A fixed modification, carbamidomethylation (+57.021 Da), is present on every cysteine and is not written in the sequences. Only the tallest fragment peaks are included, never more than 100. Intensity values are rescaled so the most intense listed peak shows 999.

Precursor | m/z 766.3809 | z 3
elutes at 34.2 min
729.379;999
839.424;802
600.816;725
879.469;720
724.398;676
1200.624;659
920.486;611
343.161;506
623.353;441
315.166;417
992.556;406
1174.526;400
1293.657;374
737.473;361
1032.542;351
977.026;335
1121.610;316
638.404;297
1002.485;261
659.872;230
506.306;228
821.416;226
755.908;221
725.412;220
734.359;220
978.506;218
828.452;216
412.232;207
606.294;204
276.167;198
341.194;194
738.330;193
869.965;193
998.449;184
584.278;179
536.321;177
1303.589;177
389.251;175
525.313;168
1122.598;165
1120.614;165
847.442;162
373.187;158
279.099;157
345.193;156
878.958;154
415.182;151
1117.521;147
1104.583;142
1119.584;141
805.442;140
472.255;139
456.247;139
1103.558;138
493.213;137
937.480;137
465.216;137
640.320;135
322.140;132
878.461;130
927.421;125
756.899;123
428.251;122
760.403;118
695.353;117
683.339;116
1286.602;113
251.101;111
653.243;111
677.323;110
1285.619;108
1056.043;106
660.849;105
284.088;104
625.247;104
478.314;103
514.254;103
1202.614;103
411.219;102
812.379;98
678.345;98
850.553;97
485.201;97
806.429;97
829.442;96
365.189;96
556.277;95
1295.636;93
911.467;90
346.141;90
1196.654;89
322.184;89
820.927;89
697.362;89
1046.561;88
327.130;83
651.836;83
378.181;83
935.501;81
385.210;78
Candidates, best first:
  SAYYVVEDAVPAGFVPLQEDK - 99%
Modifications: none
Formula: C106H157N23O34
Calculated monoisotopic mass: 2296.1263 Da
Precursor error: -2.4 ppm
Explained intensity: 20%
Backbone bonds with an ion: 12 of 20
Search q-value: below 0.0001
Species: Myxococcus xanthus
Measured neutral mass: 2296.121 Da
Stretches of unproven order: S1-Y3, G13-F14, P16-K21
Fragment ions: 322.14 b(3), 365.19 y(6) 2+, 485.20 b(4), 556.28 a(5), 584.28 b(5), 600.82 y(11) 2+, 683.34 b(6), 729.38 y(6), 812.38 b(7), 828.45 y(7), 927.42 b(8), 998.45 b(9), 1032.54 y(9), 1103.56 y(10), 1200.62 y(11)
Probably mixed in: AILAHPEFIEGDYDTSFLTR, 3+, precursor 765.71. Ions: 276.17 y(2), 389.25 y(3), 506.31 b(5), 536.32 y(4), 623.35 y(5), 724.40 y(6), 839.42 y(7), 879.47 b(8), 992.56 b(9), 1002.49 y(8), 1117.52 y(9)

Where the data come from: Sample organism: Myxococcus xanthus DK 1622. Experimental condition: strain: DK1622 background; material: cells. Enzyme used for proteolysis: trypsin. Instrument and fragmentation method: Orbitrap Exploris 480, HCD.